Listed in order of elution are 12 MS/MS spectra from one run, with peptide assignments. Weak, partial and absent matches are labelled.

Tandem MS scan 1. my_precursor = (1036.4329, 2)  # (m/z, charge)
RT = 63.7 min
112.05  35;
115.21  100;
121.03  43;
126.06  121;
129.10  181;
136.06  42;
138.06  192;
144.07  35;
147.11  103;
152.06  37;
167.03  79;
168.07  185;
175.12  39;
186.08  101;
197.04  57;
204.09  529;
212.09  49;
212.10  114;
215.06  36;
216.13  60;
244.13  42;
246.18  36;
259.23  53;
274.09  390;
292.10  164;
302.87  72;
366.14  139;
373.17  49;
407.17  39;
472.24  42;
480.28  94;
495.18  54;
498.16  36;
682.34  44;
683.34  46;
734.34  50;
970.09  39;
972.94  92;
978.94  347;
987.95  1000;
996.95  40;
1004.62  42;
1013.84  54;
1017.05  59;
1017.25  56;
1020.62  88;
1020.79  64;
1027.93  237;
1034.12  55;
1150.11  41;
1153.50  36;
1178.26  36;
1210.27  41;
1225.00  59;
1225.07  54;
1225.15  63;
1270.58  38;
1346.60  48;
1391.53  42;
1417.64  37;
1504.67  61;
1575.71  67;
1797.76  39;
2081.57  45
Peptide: KSS[+79.9663]DASAC[+57.0215]SSSEISDSFVK
Certainty: 35%
Other possibilities: KSSDASAC[+57.0215]SSS[+79.9663]EISDSFVK (20%); KSSDASAC[+57.0215]SS[+79.9663]SEISDSFVK (10%); KSSDASAC[+57.0215]S[+79.9663]SSEISDSFVK (10%)
Localization is not certain.
Fragment ions, assuming the first: 147.11 y1 +K, 246.18 y2 +V, 480.28 y4 +SF, 682.34 y6 +SD, 216.13 b2 +KS, 498.16 b4 +S[+79.9663]D, 129.10 y1-H2O

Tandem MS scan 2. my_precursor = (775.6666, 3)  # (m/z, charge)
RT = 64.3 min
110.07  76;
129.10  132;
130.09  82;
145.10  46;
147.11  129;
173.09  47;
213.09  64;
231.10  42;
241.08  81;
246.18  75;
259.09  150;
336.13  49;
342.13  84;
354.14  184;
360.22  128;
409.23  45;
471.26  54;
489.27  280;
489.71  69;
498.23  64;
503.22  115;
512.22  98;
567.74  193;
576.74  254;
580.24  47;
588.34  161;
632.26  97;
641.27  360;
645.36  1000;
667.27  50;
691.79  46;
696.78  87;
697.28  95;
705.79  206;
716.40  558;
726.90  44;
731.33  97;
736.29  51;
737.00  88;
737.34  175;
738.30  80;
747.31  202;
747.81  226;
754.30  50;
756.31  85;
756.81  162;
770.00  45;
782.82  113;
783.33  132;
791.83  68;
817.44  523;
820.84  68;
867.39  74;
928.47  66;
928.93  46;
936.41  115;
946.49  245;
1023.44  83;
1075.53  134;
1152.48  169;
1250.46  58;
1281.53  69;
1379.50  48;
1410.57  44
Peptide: SEHPESSLS[+79.9663]SEEETAGVENVK
Certainty: 85%
Other possibilities: SEHPESSLSS[+79.9663]EEETAGVENVK (15%)
Localization is not certain.
Elemental formula: C91H146N25O44P | Theoretical neutral mass: 2323.9693 Da | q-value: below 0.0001
Fragment ions, assuming the first: 147.11 y1 +K, 246.18 y2 +V, 360.22 y3 +N, 489.27 y4 +E, 588.34 y5 +V, 645.36 y6 +G, 716.40 y7 +A, 817.44 y8 +T, 409.23 y8++, 946.49 y9 +E, 1075.53 y10 +E, 354.14 b3 +SEH, 580.24 b5 +PE, 667.27 b6 +S, 754.30 b7 +S, 867.39 b8 +L, 1250.46 b11 +S[+79.9663]SE, 1379.50 b12 +E, 129.10 y1-H2O, 130.09 y1-NH3, 471.26 y4-H2O, 928.47 y9-H2O, 336.13 b3-H2O, 736.29 b7-H2O, 936.41 b9-H3PO4, 1023.44 b10-H3PO4, 512.22 b10-H3PO4++, 1152.48 b11-H3PO4, 576.74 b11-H3PO4++, 1281.53 b12-H3PO4, 641.27 b12-H3PO4++, 1410.57 b13-H3PO4, 705.79 b13-H3PO4++, 756.31 b14-H3PO4++, 791.83 b15-H3PO4++, 770.00 parent-NH3+++, 145.10 int(TA-CO), 173.09 int(TA), 213.09 int(ET-H2O), 231.10 int(ET), 241.08 int(EE-H2O), 259.09 int(EE), 110.07 imm(H)

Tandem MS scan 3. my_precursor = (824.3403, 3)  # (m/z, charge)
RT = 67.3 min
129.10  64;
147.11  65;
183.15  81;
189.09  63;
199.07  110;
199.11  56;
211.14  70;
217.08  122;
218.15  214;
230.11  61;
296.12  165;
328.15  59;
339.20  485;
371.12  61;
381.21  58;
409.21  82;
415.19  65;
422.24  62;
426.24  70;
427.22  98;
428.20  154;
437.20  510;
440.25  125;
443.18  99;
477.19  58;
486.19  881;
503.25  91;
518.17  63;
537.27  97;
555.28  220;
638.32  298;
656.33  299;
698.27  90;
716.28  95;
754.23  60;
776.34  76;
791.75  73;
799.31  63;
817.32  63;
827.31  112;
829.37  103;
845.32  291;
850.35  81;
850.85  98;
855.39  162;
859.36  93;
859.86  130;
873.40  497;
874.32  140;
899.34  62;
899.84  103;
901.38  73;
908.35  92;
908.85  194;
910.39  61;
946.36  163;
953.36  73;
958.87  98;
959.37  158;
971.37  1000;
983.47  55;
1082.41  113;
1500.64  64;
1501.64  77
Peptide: ESPLQTPTEDGSEEPGSETS[+79.9663]DAK
Certainty: 45%
Other possibilities: ESPLQTPTEDGSEEPGSET[+79.9663]SDAK (40%)
Localization is not certain.
Fragment ions, assuming the first: 147.11 y1 +K, 218.15 y2 +A, 874.32 y8, 971.37 y9 +P, 486.19 y9++, 908.35 y17++, 958.87 y18++ +T, 217.08 b2 +ES, 427.22 b4 +PL, 555.28 b5 +Q, 656.33 b6 +T, 983.47 b9 +PTE, 1500.64 b14, 129.10 y1-H2O, 503.25 y5-H3PO4, 776.34 y8-H3PO4, 873.40 y9-H3PO4, 953.36 y9-H2O, 437.20 y9-H3PO4++, 477.19 y9-H2O++, 1082.41 y10-H2O, 859.36 y17-H3PO4++, 899.34 y17-H2O++, 199.07 b2-H2O, 296.12 b3-H2O, 409.21 b4-H2O, 537.27 b5-H2O, 638.32 b6-H2O, 189.09 a2, 183.15 int(PL-CO), 199.11 int(TP), 211.14 int(PL), 230.11 int(QT), 328.15 int(PTE), 339.20 int(PLQ), 426.24 int(SPLQ), 440.25 int(PLQT), 443.18 int(PTED), 859.86 y17-H3PO4++ iso1, 899.84 y17-H2O++ iso1, 908.85 y17++ iso1, 959.37 y18++ iso1, 1501.64 b14 iso1

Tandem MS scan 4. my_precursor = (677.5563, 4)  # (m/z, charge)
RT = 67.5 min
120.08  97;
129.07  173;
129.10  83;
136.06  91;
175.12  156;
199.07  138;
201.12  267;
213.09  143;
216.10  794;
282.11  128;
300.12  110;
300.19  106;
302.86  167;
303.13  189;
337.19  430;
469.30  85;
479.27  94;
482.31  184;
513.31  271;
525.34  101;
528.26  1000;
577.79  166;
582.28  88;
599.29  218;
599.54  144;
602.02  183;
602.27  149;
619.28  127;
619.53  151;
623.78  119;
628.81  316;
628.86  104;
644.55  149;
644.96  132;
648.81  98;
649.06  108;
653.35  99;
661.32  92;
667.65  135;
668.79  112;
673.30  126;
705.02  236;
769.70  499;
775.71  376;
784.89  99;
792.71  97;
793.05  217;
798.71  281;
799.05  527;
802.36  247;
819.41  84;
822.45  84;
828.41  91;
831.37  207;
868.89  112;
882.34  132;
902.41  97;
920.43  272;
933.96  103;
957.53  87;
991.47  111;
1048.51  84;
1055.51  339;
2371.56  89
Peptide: TNSPDLDTQS[+79.9663]LSHSSGTDRDPLQR
Certainty: 50%
Other possibilities: TNSPDLDT[+79.9663]QSLSHSSGTDRDPLQR (40%)
Localization is not certain.
Fragment ions, assuming the first: 175.12 y1 +R, 513.31 y4 +PLQ, 784.89 y14++, 802.36 y21+++, 602.02 y21++++, 831.37 y22+++ +S, 623.78 y22++++, 216.10 b2 +TN, 303.13 b3 +S, 819.41 y15-H3PO4++, 933.96 y17-H3PO4++, 991.47 y18-H3PO4++, 199.07 b2-NH3, 673.30 parent-NH3++++, 282.11 int(SPD-H2O), 300.12 int(SPD), 602.27 y21++++ iso1

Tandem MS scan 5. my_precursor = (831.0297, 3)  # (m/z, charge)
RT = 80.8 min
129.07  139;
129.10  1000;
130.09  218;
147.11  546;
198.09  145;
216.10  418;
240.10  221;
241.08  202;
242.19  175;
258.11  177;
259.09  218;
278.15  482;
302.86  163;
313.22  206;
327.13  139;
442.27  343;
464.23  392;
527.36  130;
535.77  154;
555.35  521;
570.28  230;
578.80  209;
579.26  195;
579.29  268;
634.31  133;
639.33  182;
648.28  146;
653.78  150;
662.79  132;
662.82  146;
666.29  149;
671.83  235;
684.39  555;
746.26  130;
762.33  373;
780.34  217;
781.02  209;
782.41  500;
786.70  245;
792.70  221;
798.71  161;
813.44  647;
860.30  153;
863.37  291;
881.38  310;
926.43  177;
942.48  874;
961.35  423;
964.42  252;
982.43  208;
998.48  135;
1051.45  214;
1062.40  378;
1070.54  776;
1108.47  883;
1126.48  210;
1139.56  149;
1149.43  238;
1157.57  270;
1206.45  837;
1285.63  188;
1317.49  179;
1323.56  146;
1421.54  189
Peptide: KIAELEEEQSQGSTTNS[+79.9663]DWMK
Certainty: 98%
Other possibilities: n/a
Elemental formula: C100H160N27O43PS | Theoretical neutral mass: 2490.0622 Da
Fragment ions: 147.11 y1 +K, 278.15 y2 +M, 464.23 y3 +W, 579.26 y4 +D, 746.26 y5 +S[+79.9663], 860.30 y6 +N, 961.35 y7 +T, 1062.40 y8 +T, 1149.43 y9 +S, 1206.45 y10 +G, 1421.54 y12 +SQ, 242.19 b2 +KI, 313.22 b3 +A, 442.27 b4 +E, 555.35 b5 +L, 684.39 b6 +E, 813.44 b7 +E, 942.48 b8 +E, 1070.54 b9 +Q, 535.77 b9++, 1157.57 b10 +S, 579.29 b10++, 1285.63 b11 +Q, 671.83 b12++ +G, 129.10 y1-H2O, 130.09 y1-NH3, 648.28 y5-H3PO4, 762.33 y6-H3PO4, 863.37 y7-H3PO4, 964.42 y8-H3PO4, 1051.45 y9-H3PO4, 1108.47 y10-H3PO4, 1317.49 y11-NH3, 1323.56 y12-H3PO4, 1139.56 b10-H2O, 570.28 b10-H2O++, 634.31 b11-H2O++, 662.82 b12-H2O++, 527.36 a5, 198.09 int(QS-H2O), 216.10 int(QS), 240.10 int(EQ-H2O), 241.08 int(EE-H2O), 258.11 int(EQ), 259.09 int(EE)

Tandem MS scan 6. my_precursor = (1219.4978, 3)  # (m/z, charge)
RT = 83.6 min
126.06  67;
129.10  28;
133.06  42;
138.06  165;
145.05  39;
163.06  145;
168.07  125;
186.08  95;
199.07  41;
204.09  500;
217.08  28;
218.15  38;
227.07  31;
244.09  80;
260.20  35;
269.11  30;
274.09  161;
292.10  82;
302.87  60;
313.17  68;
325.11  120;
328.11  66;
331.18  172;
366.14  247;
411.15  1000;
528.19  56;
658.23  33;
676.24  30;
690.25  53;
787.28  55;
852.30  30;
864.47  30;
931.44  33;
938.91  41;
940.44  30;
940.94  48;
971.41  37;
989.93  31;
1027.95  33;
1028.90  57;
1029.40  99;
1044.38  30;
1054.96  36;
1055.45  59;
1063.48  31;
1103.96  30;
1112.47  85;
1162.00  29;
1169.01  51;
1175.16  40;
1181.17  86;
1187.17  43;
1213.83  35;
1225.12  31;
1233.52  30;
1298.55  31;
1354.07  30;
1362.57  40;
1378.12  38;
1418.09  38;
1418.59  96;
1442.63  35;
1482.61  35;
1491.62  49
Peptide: ESESDQEQEEEIDMTSEKNDET[+79.9663]ESTETSVLK
Certainty: 55%
Other possibilities: ESESDQEQEEEIDMTSEKNDETES[+79.9663]TETSVLK (5%); ESESDQEQEEEIDMTSEKNDETESTETS[+79.9663]VLK (5%); ESESDQEQEEEIDMTS[+79.9663]EKNDETESTETSVLK (5%)
Localization is not certain.
Fragment ions, assuming the first: 260.20 y2 +LK, 864.47 y8, 1418.59 y12, 938.91 y16++, 1054.96 y18++ +MT, 1112.47 y19++ +D, 1169.01 y20++ +I, 1233.52 y21++ +E, 1362.57 y23++ +EE, 217.08 b2 +ES, 676.24 b6, 129.10 y1-H2O, 940.44 y17-H3PO4++, 1063.48 y19-H3PO4++, 1103.96 y19-NH3++, 1354.07 y23-NH3++, 1418.09 y24-NH3++, 1482.61 y25-NH3++, 199.07 b2-H2O, 328.11 b3-H2O, 658.23 b6-H2O, 787.28 b7-H2O, 1044.38 b9-H2O, 1213.83 parent-NH3+++, 940.94 y17-H3PO4++ iso1, 1055.45 y18++ iso1

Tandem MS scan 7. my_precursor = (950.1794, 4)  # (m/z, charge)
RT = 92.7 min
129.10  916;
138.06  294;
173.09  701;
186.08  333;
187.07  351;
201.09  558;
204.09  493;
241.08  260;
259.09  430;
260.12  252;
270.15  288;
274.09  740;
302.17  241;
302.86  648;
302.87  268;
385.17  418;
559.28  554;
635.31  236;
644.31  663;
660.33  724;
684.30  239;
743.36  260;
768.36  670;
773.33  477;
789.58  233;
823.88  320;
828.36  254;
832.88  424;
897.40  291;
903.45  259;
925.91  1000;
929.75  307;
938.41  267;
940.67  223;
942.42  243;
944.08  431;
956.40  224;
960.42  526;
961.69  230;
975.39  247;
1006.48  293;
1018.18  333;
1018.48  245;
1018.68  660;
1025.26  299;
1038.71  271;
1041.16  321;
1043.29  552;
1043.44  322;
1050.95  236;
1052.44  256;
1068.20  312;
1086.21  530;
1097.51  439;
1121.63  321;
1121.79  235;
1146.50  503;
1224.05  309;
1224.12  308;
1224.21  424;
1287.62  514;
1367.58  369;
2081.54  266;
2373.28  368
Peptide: SATPATDGSATPATDGSVTPATDGSITPAT[+79.9663]DGSVTPATDR
Certainty: 35%
Other possibilities: SATPATDGSATPATDGSVTPATDGS[+79.9663]ITPATDGSVTPATDR (10%); SATPATDGSATPATDGSVTPATDGSIT[+79.9663]PATDGSVTPATDR (5%)
Localization is not certain.
Fragment ions, assuming the first: 559.28 y5, 660.33 y6 +T, 903.45 y9 +GSV, 1018.48 y10 +D, 1367.58 y13 +PAT[+79.9663], 684.30 y13++, 260.12 b3 +SAT, 960.42 b11, 635.31 y13-H3PO4++, 1006.48 y21-H3PO4++, 942.42 b11-H2O

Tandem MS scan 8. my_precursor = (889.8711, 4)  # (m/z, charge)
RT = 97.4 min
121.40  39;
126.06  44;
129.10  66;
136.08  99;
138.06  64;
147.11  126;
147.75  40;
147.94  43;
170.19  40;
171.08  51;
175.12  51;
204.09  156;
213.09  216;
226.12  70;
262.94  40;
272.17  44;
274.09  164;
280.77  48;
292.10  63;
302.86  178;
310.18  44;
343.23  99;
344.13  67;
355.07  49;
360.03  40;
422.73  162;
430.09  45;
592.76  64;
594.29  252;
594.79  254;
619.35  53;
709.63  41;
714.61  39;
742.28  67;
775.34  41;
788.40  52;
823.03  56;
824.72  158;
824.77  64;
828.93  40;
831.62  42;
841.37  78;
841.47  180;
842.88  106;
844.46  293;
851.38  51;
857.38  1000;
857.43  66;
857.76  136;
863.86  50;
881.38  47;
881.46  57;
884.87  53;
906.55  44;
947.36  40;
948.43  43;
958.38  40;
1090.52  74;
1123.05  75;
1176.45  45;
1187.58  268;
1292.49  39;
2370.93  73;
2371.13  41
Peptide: GAPSQDDESGGIEDS[+79.9663]PDRGAC[+57.0215]STPDMPQFEPVK
Certainty: 55%
Other possibilities: GAPSQDDES[+79.9663]GGIEDSPDRGAC[+57.0215]STPDMPQFEPVK (10%); GAPS[+79.9663]QDDESGGIEDSPDRGAC[+57.0215]STPDMPQFEPVK (10%); GAPSQDDESGGIEDSPDRGAC[+57.0215]ST[+79.9663]PDMPQFEPVK (5%)
Localization is not certain.
Fragment ions, assuming the first: 147.11 y1 +K, 343.23 y3 +PV, 619.35 y5 +FE, 310.18 y5++, 844.46 y7 +PQ, 422.73 y7++, 1090.52 y9 +DM, 1187.58 y10 +P, 594.29 y10++, 226.12 b3 +GAP, 947.36 b18++, 129.10 y1-H2O, 1176.45 b23-H2O++, 344.13 int(PDM), 594.79 y10++ iso1

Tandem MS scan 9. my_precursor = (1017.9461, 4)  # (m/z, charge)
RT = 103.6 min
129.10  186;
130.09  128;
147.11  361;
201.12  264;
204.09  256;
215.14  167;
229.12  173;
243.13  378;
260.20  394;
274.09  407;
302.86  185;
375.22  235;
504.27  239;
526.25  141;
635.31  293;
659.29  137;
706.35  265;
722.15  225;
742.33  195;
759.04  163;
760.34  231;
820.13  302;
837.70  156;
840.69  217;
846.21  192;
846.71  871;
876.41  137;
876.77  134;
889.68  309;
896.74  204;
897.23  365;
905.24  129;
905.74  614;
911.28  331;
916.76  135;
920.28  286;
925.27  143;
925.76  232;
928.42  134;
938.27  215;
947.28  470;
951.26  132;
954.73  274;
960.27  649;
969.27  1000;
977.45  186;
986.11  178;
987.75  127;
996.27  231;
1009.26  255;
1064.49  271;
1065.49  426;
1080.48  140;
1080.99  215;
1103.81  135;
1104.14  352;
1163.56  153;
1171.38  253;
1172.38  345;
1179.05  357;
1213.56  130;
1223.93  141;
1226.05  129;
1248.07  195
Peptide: IEESAETPALEDSSSS[+79.9663]PVDSQQHSWQVSTDIENTER
Certainty: 45%
Other possibilities: IEESAETPALEDSSS[+79.9663]SPVDSQQHSWQVSTDIENTER (15%); IEESAETPALEDS[+79.9663]SSSPVDSQQHSWQVSTDIENTER (15%); IEESAETPALEDSS[+79.9663]SSPVDSQQHSWQVSTDIENTER (15%)
Localization is not certain.
Fragment ions, assuming the first: 876.41 y7, 977.45 y8 +T, 1064.49 y9 +S, 1163.56 y10 +V, 1080.48 y18++, 1103.81 y29+++, 243.13 b2 +IE, 659.29 b6, 760.34 b7 +T, 928.42 b9 +PA, 742.33 b7-H2O, 215.14 a2, 1080.99 y18++ iso1, 1104.14 y29+++ iso1

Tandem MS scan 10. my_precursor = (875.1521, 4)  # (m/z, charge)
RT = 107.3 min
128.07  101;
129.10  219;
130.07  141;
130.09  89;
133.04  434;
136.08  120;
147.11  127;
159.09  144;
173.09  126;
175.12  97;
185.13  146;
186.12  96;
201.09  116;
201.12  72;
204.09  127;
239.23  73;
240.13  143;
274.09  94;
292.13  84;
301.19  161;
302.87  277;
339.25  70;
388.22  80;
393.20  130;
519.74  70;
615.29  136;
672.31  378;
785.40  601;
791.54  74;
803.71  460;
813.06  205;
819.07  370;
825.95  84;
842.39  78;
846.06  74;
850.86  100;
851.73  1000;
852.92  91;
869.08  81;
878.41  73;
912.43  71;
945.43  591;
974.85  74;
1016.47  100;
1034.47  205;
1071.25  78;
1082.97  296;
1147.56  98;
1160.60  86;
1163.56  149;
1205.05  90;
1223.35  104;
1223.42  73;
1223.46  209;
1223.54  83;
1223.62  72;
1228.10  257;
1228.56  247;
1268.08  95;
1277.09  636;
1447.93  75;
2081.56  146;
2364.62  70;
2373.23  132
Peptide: HQSYVGLC[+57.0215]PPLEETETS[+79.9663]PTKSPDSLEFSPGK
Certainty: 50%
Other possibilities: HQSYVGLC[+57.0215]PPLEETET[+79.9663]SPTKSPDSLEFSPGK (15%); HQSYVGLC[+57.0215]PPLEET[+79.9663]ETSPTKSPDSLEFSPGK (15%)
Localization is not certain.
Fragment ions, assuming the first: 147.11 y1 +K, 301.19 y3 +PG, 388.22 y4 +S, 1163.56 y11, 1228.56 y22++, 1277.09 y23++ +P, 851.73 y23+++, 615.29 b5, 672.31 b6 +G, 785.40 b7 +L, 393.20 b7++, 945.43 b8 +C[+57.0215], 129.10 y1-H2O, 130.09 y1-NH3, 186.12 y2-H2O, 1228.10 y23-H3PO4++, 1268.08 y23-H2O++, 912.43 b16-H2O++, 201.12 int(SL), 133.04 imm(C(cam)), 136.08 imm(Y)

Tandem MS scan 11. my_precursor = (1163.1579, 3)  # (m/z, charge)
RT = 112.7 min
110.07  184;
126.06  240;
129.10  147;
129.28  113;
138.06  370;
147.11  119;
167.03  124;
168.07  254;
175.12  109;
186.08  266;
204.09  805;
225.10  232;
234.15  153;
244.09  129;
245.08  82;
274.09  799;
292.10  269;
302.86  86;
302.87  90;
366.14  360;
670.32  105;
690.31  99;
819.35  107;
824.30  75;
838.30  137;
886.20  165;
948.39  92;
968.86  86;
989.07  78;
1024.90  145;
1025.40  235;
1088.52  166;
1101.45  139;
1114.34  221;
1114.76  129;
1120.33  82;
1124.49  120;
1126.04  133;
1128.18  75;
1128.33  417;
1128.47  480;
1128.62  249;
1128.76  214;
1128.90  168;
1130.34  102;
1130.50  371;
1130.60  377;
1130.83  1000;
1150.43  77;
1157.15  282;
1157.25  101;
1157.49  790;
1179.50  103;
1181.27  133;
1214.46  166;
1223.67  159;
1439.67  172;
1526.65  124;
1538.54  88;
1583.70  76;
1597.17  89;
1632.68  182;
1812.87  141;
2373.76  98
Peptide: HSAES[+79.9663]STSEDNSPEHPYLPLVTDEDSWYSK
Certainty: 35%
Other possibilities: HSAESS[+79.9663]TSEDNSPEHPYLPLVTDEDSWYSK (20%); HSAESSTSEDNS[+79.9663]PEHPYLPLVTDEDSWYSK (15%); HSAESSTS[+79.9663]EDNSPEHPYLPLVTDEDSWYSK (10%)
Localization is not certain.
Fragment ions, assuming the first: 147.11 y1 +K, 234.15 y2 +S, 670.32 y5 +SWY, 1439.67 y12, 1812.87 y15 +PYL, 1088.52 y18++ +PEH, 225.10 b2 +HS, 1538.54 b14, 838.30 b15++ +H, 1024.90 b18++ +PYL, 1179.50 b21++ +PLV, 129.10 y1-H2O, 204.09 b4-H2O++, 1214.46 b12-H3PO4, 1130.50 parent-H3PO4+++, 1157.15 parent-H2O+++, 1157.49 parent-NH3+++, 110.07 imm(H), 1025.40 b18++ iso1, 1130.83 parent-H3PO4+++ iso1

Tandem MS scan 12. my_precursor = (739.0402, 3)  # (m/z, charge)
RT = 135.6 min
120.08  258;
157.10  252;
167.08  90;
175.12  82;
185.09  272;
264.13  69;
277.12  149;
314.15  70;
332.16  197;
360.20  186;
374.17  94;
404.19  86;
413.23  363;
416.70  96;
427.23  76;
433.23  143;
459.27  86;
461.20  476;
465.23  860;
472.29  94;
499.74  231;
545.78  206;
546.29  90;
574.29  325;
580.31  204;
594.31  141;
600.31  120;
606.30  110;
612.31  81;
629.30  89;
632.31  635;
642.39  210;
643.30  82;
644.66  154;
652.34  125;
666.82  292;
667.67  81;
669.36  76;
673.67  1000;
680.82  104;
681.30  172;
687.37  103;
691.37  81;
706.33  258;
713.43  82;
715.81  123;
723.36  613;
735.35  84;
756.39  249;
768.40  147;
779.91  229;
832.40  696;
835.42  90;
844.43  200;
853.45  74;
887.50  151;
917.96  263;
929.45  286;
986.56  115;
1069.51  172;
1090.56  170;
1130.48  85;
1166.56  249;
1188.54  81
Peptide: SY[+79.9663]STSSPINIVVSSAGLSPIR
Certainty: 35%
Other possibilities: S[+79.9663]YSTSSPINIVVSSAGLSPIR (20%); SYSTSS[+79.9663]PINIVVSSAGLSPIR (15%); SYSTS[+79.9663]SPINIVVSSAGLSPIR (5%)
Localization is not certain.
Fragment ions, assuming the first: 175.12 y1 +R, 472.29 y4 +SPI, 642.39 y6 +GL, 713.43 y7 +A, 887.50 y9 +SS, 986.56 y10 +V, 1130.48 b10

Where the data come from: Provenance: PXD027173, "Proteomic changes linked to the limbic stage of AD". Organism(s): Homo sapiens. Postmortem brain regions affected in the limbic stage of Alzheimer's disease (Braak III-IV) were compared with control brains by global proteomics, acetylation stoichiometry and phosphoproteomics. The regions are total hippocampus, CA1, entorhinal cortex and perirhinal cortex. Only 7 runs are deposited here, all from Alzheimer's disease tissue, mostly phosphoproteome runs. Recorded for this sample: material: brain tissue, entorhinal cortex; clinical group: Alzheimer's disease (Braak stage III-IV); extract: Fe(III)-IMAC phosphopeptide enrichment. The peptides come from proteins digested with trypsin. Instrument used: Q Exactive HF. Fragmentation used: HCD.